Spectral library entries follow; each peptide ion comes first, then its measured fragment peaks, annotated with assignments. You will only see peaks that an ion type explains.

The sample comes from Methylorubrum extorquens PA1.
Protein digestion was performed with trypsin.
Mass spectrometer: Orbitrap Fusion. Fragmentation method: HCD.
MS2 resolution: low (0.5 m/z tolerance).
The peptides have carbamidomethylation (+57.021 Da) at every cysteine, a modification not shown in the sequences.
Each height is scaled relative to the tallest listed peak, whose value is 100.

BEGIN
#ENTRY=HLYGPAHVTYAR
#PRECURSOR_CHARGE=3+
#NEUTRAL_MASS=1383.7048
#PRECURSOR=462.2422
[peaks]
(110.25;87) imm. H;
(136.19;26) imm. Y;
(175.11;100) y1+;
(223.24;78) a2+;
(251.06;56) b2+;
(373.63;61) y6++;
(409.43;26) y7++;
(458.00;33) y8++;
(486.41;84) y9++;
(510.24;87) y4+;
(609.34;99) y5+;
(610.32;37) y5+ 13C;
(639.36;69) b6+;
(640.31;24) b6+ 13C
END
Probability: 0.99